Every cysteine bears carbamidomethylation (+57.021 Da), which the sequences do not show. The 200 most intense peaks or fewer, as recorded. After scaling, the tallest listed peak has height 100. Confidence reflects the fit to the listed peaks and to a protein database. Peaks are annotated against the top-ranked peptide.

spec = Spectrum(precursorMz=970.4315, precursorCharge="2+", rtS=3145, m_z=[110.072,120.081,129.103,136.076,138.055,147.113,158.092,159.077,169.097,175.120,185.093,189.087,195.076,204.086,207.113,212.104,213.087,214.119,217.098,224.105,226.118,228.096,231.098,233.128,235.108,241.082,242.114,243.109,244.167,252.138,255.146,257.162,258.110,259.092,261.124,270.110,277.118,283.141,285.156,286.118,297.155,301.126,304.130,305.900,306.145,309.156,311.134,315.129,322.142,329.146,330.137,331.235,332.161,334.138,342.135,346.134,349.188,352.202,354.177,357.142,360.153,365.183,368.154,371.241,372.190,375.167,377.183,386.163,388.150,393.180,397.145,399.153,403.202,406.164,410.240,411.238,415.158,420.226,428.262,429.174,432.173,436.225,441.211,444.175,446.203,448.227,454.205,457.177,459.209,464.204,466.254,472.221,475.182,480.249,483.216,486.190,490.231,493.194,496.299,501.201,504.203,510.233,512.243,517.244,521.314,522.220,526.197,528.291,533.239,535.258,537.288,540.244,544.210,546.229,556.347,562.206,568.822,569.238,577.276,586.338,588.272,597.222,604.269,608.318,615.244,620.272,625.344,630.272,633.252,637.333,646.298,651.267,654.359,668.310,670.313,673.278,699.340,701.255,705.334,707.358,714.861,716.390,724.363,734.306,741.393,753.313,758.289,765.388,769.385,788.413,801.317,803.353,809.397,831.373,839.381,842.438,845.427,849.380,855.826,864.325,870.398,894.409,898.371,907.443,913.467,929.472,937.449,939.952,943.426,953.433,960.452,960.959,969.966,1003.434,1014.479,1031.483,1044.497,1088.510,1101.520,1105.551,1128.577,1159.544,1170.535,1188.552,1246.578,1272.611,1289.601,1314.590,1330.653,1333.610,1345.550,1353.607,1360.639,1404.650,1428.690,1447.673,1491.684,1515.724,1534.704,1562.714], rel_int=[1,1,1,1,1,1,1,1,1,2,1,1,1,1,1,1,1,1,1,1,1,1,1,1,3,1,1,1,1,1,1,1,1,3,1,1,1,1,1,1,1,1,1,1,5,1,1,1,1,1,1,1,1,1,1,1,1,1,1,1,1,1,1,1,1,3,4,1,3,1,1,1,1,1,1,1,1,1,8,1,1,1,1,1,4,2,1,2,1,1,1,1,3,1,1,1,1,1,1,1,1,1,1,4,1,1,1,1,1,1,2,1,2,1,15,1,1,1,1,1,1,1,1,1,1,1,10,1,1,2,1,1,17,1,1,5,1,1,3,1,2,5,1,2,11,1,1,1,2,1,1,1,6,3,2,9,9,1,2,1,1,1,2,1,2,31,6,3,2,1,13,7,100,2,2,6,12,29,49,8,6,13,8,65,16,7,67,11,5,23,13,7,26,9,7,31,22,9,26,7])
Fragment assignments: immonium F at 120.081; y1-NH3 at 158.092; int. SA at 159.077; y1 at 175.120; int. SP at 185.093; int. TS at 189.087; int. FS-CO at 207.113; int. FS-H2O at 217.098; a2 at 231.098; int. FS at 235.108; b2-H2O at 241.082; y2-NH3 at 257.162; b2 at 259.092; int. EF at 277.118; int. FSS-H2O at 304.130; int. FSS at 322.142; y3 at 371.241; b3-H2O at 388.150; int. FSSA at 393.180; b3 at 406.164; y4-NH3 at 411.238; y4 at 428.262; b4-H2O at 475.182; int. PEGPV at 480.249; b4 at 493.194; b6-H2O at 633.252; y6-NH3 at 637.333; b6 at 651.267; y6 at 654.359; y7-NH3 at 724.363; b7-H2O at 734.306; y7 at 741.393; y8 at 842.438; y9 at 929.472; y10 at 1044.497; y11 at 1101.520; y12-H2O at 1170.535; y12 at 1188.552; y13 at 1289.601; y14 at 1360.639; y15 at 1447.673; y16 at 1534.704
Assignment: EEFSSATSGDSTSPEGPVR (99%)
Mods: none
Elemental formula: C79H122N22O35
Theoretical neutral mass: 1938.8443 Da
Error: +2.1 ppm
Share of listed intensity explained: 44%
Cleavages seen: 15 of 18
Source protein: SUSA family (BN1205_028990, V4Z352)
Position in protein: 102-120
Organism: Toxoplasma gondii
Precursor neutral mass: 1938.848 Da

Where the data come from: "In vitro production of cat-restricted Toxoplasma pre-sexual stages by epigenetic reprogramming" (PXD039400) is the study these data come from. The study's record names Homo sapiens and Toxoplasma gondii RH. Sample conditions: strain: RH AP2XII-1 mAID / AP2XI-2 mAID; material: infected human foreskin fibroblast cells; genotype: AP2XII-1 and AP2XI-2 conditional double knockdown (auxin-inducible degron); treatment: indole-3-acetic acid (AP2 depletion); time: 48 h; medium: DMEM with 10% fetal bovine serum. Digestion: trypsin. Source instrument: Q Exactive HF.